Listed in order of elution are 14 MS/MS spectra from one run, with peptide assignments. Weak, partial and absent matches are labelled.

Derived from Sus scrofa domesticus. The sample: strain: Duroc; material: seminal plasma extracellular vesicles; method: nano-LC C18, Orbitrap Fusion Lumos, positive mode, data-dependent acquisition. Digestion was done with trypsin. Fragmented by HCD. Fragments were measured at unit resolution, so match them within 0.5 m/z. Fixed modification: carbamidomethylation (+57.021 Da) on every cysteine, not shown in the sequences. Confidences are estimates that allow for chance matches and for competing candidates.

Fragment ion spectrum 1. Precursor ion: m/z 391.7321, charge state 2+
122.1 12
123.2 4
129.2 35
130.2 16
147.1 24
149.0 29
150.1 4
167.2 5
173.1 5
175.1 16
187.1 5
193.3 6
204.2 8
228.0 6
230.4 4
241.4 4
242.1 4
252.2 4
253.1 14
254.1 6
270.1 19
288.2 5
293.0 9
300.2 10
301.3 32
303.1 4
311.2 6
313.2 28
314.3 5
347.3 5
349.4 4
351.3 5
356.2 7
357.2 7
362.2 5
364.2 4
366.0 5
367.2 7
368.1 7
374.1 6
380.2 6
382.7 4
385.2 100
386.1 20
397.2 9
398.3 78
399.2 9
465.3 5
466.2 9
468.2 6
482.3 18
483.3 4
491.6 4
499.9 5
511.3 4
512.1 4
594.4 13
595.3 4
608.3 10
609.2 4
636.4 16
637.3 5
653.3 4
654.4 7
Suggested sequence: LRDPPGK
Confidence: 99%
Precursor mass error: +6.4 ppm; Order not fixed by the main ion series: L1-R2
Peak assignments:
129.2 y1-H2O+
147.1 y1+
187.1 y2-NH3+
204.2 y2+
252.2 b2-H2O+
253.1 b2-NH3+
270.1 b2+
301.3 y3+
367.2 b3-H2O+
385.2 b3+
386.1 b3+ isotope
398.3 y4+
399.2 y4+ isotope
465.3 b4-NH3+
482.3 b4+
483.3 b4+ isotope
636.4 b6+
637.3 b6+ isotope

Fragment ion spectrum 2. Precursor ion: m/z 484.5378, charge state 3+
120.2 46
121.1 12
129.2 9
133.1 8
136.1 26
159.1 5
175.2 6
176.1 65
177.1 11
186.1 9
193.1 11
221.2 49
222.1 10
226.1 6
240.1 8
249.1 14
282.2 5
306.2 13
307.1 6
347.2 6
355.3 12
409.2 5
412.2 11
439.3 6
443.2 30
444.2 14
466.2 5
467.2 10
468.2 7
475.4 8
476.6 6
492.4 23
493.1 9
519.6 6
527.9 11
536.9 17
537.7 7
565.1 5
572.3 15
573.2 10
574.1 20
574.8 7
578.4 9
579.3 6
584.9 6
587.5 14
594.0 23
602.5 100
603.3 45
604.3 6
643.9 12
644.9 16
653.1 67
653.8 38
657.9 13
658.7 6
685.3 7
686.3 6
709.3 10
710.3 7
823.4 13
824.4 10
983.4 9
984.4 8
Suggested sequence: FTGYCNHEHRM
Confidence: 99%
Precursor mass error: +3.1 ppm; Order not fixed by the main ion series: G3-Y4, H9-M11
Peak assignments:
120.2 imm. F
136.1 imm. Y
221.2 a2+
249.1 b2+
306.2 y2+ or b3+
355.3 y5++
412.2 y6++
443.2 y3+
492.4 y7++
572.3 y4+
574.1 y8++ or b9++
602.5 y9++
643.9 y10-H2O++
653.1 y10++
709.3 y5+
823.4 y6+
983.4 y7+

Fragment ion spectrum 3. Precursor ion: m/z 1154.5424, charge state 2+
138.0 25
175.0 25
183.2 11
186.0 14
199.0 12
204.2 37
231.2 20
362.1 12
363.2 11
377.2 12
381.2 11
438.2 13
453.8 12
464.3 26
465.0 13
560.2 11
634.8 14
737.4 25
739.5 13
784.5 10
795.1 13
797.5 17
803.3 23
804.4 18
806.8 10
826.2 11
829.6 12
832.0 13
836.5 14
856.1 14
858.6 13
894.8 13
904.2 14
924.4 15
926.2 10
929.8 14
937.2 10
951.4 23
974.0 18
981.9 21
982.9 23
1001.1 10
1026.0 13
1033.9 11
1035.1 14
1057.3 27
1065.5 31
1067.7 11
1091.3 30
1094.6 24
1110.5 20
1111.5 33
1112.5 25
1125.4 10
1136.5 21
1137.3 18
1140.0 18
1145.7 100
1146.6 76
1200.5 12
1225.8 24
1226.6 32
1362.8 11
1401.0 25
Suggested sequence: SGNLSEDDKHN[Deamidated]NAKYAVSMAR
Confidence: 45%
Lower-ranked matches: SGNLSEDDKHNN[Deamidated]AKYAVSMAR (20%)
Localization is not certain.
Peak assignments (first sequence):
175.0 y1+
231.2 a3+
377.2 y3+
464.3 y4+
560.2 a6+
797.5 y7+
803.3 y14++
1065.5 b10-H2O+
1067.7 b20++
1110.5 y10+
1111.5 y20++
1145.7 p-H2O++
1225.8 y11+
1362.8 y12+

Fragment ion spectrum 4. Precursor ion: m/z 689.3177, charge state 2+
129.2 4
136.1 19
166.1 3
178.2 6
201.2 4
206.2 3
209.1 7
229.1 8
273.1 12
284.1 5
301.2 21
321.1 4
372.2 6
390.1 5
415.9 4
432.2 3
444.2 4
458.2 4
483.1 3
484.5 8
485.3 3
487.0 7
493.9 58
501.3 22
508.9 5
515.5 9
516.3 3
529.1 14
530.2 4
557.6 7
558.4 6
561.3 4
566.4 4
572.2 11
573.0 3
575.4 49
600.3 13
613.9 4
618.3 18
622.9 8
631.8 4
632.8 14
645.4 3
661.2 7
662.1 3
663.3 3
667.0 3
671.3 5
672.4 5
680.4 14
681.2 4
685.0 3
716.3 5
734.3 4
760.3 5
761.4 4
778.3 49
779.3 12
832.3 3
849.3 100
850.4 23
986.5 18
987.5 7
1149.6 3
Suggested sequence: LDYHACGGRLTD
Confidence: 99%
Precursor mass error: +4.7 ppm; Order not fixed by the main ion series: G8-D12
Peak assignments:
136.1 imm. Y
201.2 a2+
229.1 b2+
493.9 y9++
501.3 a4+
529.1 b4+
530.2 b4+ isotope
561.3 y5+
572.2 a5+
575.4 y10++
600.3 b5+
618.3 y6+
632.8 y11++
680.4 p-H2O++
778.3 y7+
779.3 y7+ isotope
832.3 y8-NH3+
849.3 y8+
850.4 y8+ isotope
986.5 y9+
987.5 y9+ isotope
1149.6 y10+

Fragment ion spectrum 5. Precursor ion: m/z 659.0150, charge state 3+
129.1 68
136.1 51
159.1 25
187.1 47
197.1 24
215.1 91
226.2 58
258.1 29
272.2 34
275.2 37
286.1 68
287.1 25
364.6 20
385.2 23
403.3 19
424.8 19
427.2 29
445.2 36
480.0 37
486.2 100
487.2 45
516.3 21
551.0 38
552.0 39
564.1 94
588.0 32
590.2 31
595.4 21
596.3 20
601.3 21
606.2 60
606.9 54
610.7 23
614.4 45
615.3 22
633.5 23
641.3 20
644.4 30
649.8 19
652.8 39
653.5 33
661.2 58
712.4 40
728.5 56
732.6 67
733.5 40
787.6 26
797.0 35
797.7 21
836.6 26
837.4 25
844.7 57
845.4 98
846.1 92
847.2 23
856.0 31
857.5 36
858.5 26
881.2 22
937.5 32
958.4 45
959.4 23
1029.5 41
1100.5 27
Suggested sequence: [Formyl]-SVAPKNSYAATENKTLPR
Confidence: 75%
Lower-ranked matches: S[Formyl]VAPKNSYAATENKTLPR (10%)
Localization is not certain.
Peak assignments (first sequence):
136.1 imm. Y
187.1 a2+
197.1 b2-H2O+
215.1 b2+
258.1 a3+
272.2 y2+
286.1 b3+
385.2 y3+
486.2 y4+
551.0 y10++
564.1 y15+++
601.3 b17+++
614.4 y5+
615.3 y5+ isotope
712.4 b7+
728.5 y6+
797.0 y14++
836.6 y15-H2O++
845.4 y15++
857.5 y7+
881.2 y16++
958.4 y8+
959.4 y8+ isotope
1029.5 y9+
1100.5 y10+ or b11-H2O+

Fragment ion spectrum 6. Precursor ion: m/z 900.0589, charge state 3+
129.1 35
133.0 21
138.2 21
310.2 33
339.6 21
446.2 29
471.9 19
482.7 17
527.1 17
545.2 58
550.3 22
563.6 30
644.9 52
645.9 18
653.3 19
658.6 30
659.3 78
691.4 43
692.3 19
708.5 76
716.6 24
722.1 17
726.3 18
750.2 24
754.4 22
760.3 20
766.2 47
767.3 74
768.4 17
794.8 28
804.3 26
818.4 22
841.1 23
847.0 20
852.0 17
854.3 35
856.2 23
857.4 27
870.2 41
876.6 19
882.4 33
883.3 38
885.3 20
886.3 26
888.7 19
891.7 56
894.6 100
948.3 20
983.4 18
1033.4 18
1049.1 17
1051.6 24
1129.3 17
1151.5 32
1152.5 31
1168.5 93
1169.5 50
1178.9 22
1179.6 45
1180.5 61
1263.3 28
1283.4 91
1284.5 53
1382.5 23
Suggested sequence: FARGGSDLCSQHVN[Deamidated]GQTDNFGNCR
Confidence: 95%
Precursor mass error: +5.2 ppm; Order not fixed by the main ion series: F1-D7, F20-R24
Peak assignments:
482.7 b9++
550.3 y14+++
644.9 b18+++
653.3 y5+
658.6 b12++
691.4 b7+
692.3 b7+ isotope
708.5 b13++
760.3 y13++
766.2 b14++
767.3 y6+
768.4 y6+ isotope
794.8 b15++
804.3 b8+
882.4 y7+
948.3 y16++
983.4 y8+
1051.6 b10+
1168.5 y10+
1169.5 y10+ isotope
1179.6 b11+
1283.4 y11+
1284.5 y11+ isotope
1382.5 y12+

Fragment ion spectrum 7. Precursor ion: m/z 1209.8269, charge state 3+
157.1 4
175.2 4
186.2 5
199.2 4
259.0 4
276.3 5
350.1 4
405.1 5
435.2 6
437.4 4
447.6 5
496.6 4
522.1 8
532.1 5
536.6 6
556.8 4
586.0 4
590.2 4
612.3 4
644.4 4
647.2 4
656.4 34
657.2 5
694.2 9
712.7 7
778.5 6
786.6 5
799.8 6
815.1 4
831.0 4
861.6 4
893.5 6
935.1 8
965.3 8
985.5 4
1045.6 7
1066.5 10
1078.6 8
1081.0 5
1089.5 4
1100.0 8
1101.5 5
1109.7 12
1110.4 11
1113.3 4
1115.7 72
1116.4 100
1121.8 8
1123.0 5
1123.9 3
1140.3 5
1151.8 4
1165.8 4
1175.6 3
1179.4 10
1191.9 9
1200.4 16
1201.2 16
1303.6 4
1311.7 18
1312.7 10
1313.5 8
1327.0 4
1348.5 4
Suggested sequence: DCEECTCGQDAISCCNTAAIPTGYDTNKCQK
Confidence: 50%
Lower-ranked matches: DCEECTCGQNAISCCNTAAIPTGYDTNKCQK via the M+1 peak (35%)
The evidence is split between these peptides.
Peak assignments (first sequence):
276.3 b2+
405.1 b3+
435.2 y3+
656.4 y11++
694.2 b5+
778.5 y6+
893.5 y7+
1140.3 b9+
1151.8 y20++
1311.7 y11+
1312.7 y11+ isotope

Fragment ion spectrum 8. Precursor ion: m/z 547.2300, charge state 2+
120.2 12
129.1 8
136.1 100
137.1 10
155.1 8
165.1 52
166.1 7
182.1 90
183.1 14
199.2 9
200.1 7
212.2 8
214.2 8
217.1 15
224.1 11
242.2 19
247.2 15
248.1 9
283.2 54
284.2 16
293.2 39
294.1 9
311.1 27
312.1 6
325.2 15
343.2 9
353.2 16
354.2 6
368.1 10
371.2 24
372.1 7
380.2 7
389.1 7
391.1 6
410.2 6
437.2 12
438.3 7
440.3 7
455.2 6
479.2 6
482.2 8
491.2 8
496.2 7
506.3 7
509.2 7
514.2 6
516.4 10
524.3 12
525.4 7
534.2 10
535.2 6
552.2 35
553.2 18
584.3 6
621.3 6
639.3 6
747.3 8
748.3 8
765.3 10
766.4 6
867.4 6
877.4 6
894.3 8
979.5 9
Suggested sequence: FYGSSPGSEY
Confidence: 99%
Precursor mass error: +5.0 ppm; Order not fixed by the main ion series: F1-G3, P6-E9
Peak assignments:
136.1 imm. Y
165.1 y1-NH3+
182.1 y1+
283.2 a2+
293.2 b2-H2O+
311.1 y2+ or b2+
368.1 b3+
380.2 y3-H2O+
437.2 b4-H2O+ or y4-H2O+
524.3 b5-H2O+
534.2 y5-H2O+
552.2 y5+
765.3 b8-H2O+ or y8-H2O+
894.3 b9-H2O+

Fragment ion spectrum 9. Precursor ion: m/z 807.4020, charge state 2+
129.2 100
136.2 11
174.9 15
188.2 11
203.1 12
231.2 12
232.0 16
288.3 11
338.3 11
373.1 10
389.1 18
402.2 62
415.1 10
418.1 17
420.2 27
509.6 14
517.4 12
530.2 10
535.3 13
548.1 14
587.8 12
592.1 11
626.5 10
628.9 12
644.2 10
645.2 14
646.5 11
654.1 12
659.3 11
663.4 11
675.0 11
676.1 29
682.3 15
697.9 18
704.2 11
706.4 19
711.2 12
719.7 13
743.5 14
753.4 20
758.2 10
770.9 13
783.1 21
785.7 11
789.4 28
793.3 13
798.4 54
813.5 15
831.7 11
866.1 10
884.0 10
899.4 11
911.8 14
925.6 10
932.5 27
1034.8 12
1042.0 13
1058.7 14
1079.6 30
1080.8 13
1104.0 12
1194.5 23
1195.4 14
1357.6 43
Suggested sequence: GAKYDFTVNTN[Deamidated]GGLR
Confidence: 95%
Precursor mass error: +3.0 ppm; Order not fixed by the main ion series: G1-A2, T7-N11, G12-L14
Peak assignments:
129.2 b2+
136.2 imm. Y
174.9 y1+
402.2 y4+
420.2 b4+
535.3 b5+
682.3 b6+
743.5 y13++
798.4 p-H2O++
932.5 y9+
1079.6 y10+ or b10-H2O+
1194.5 y11+ or b11-H2O+
1357.6 y12+

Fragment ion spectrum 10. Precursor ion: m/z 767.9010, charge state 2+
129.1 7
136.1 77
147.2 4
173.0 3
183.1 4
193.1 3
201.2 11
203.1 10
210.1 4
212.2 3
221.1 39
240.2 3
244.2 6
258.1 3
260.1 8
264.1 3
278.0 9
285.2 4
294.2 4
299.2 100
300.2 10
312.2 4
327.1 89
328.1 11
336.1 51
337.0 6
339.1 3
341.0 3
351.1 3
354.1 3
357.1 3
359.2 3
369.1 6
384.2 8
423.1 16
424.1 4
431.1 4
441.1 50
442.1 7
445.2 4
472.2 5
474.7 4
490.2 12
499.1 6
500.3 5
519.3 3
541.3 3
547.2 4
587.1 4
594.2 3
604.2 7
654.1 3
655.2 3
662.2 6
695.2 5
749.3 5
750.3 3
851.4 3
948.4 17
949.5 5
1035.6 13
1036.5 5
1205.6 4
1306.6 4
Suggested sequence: EVTGLSPGVTYHFK
Confidence: 99%
Precursor mass error: +3.1 ppm; Order not fixed by the main ion series: E1-V2, G4-L5, G8-V9
Peak assignments:
129.1 y1-H2O+
136.1 imm. Y
147.2 y1+
201.2 a2+
294.2 y2+
312.2 b3-H2O+
359.2 a4+
369.1 b4-H2O+
431.1 y3+
472.2 a5+
474.7 y8++
594.2 y4+
654.1 y12++
695.2 y5+
851.4 y7+
948.4 y8+
949.5 y8+ isotope
1035.6 y9+
1036.5 y9+ isotope
1205.6 y11+
1306.6 y12+

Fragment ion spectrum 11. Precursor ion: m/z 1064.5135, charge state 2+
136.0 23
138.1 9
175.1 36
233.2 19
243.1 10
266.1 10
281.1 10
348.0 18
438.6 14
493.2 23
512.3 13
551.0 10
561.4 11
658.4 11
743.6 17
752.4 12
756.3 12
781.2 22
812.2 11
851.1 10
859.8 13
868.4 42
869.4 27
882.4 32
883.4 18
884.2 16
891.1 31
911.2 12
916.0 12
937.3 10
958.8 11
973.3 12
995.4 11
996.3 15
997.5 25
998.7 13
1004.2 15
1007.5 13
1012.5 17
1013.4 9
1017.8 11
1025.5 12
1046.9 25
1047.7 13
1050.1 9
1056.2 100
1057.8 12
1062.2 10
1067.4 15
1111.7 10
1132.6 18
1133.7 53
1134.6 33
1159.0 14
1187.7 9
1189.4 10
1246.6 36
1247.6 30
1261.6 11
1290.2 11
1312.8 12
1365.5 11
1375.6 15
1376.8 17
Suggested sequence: [Formyl]-FGDYNKELHKSGYLGSER
Confidence: 85%
Precursor mass error: +4.8 ppm; Order not fixed by the main ion series: F1-G2, Y4-N5, G12-Y13, L14-E17
Peak assignments:
136.0 imm. Y
175.1 y1+
233.2 b2+
348.0 b3+
493.2 b4-H2O+
561.4 y5+
752.4 y13++
781.2 y7+
868.4 y8+
869.4 y8+ isotope
882.4 b7+
883.4 b7+ isotope
891.1 y15++
995.4 b8+
996.3 y9+
1132.6 b9+
1133.7 y10+
1134.6 y10+ isotope
1246.6 y11+
1247.6 y11+ isotope
1375.6 y12+

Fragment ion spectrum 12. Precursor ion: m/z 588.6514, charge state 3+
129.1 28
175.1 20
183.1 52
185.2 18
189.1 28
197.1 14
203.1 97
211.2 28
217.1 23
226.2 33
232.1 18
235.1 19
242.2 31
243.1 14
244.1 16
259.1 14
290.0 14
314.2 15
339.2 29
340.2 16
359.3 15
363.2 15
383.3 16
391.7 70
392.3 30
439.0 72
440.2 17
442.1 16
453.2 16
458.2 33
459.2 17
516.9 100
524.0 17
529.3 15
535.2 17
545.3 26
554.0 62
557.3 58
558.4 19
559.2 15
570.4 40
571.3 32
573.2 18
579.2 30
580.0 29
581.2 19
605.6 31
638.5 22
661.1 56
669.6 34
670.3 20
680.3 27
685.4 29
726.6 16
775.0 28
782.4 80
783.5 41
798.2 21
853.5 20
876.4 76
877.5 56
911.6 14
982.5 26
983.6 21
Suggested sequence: SEPIQYAVPVVKYDR
Confidence: 99%
Precursor mass error: +4.0 ppm; Order not fixed by the main ion series: S1-E2, A7-V8, P9-V10, V11-K12
Peak assignments:
175.1 y1+
189.1 a2+
217.1 b2+
290.0 y2+
314.2 b3+
439.0 y7++
453.2 y3+
516.9 y13+++
524.0 y9++
605.6 y10++
669.6 y11++
680.3 y5+
876.4 y7+

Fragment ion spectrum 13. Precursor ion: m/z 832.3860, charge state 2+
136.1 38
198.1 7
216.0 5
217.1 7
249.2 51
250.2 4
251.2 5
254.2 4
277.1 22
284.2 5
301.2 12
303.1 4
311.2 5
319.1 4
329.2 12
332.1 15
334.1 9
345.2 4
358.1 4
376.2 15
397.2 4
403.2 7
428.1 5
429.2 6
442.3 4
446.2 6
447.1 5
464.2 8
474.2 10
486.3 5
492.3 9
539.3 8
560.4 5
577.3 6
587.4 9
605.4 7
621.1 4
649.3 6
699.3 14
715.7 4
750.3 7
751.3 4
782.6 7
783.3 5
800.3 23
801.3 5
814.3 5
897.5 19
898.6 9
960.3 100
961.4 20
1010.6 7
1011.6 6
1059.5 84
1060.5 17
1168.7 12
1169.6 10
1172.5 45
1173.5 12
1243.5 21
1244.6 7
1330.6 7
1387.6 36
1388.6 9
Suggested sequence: YLGSALVCTCYGGSR
Confidence: 99%
Precursor mass error: +4.8 ppm; Order not fixed by the main ion series: Y1-L2, G13-R15
Peak assignments:
249.2 a2+
277.1 b2+
301.2 y3-H2O+
319.1 y3+
334.1 b3+
358.1 y4-H2O+
376.2 y4+
403.2 b4-H2O+
464.2 a5+
474.2 b5-H2O+
492.3 b5+
539.3 y5+
577.3 a6+
605.4 b6+
699.3 y6+
783.3 y7-NH3+
800.3 y7+
801.3 y7+ isotope
960.3 y8+
961.4 y8+ isotope
1059.5 y9+
1060.5 y9+ isotope
1172.5 y10+
1173.5 y10+ isotope
1243.5 y11+
1244.6 y11+ isotope
1330.6 y12+
1387.6 y13+
1388.6 y13+ isotope

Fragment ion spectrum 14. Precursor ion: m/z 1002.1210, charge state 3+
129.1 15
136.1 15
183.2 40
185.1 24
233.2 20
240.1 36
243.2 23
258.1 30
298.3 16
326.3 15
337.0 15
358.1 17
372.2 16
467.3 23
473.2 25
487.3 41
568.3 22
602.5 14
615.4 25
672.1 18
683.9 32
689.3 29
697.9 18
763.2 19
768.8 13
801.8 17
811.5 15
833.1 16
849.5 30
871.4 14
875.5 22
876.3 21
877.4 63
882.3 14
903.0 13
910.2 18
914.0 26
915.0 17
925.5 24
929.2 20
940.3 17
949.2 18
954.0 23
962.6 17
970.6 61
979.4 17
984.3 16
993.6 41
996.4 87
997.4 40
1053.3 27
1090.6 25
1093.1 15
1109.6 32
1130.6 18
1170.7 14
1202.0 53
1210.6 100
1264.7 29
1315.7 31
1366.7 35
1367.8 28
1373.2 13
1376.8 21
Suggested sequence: QMDPICGTN[Deamidated]GKSYANPCIFCSEKGLR
Confidence: 90%
Precursor mass error: +2.1 ppm; Order not fixed by the main ion series: Q1-M2, P4-I5, G7-N9, G10-A14, P16-C17, I18-F19, K23-R26
Peak assignments:
136.1 imm. Y
358.1 b3-NH3+
473.2 y4+
602.5 y5+ or b11++
683.9 y11++
689.3 y6+
763.2 b14++
849.5 y7+
877.4 y23+++
979.4 y8-NH3+
993.6 y17++
1093.1 y19-H2O++
1109.6 y9+
1130.6 y20++
1202.0 b21++
1210.6 y21++
1315.7 y23++
1366.7 y11+
1367.8 y11+ isotope
1373.2 y24++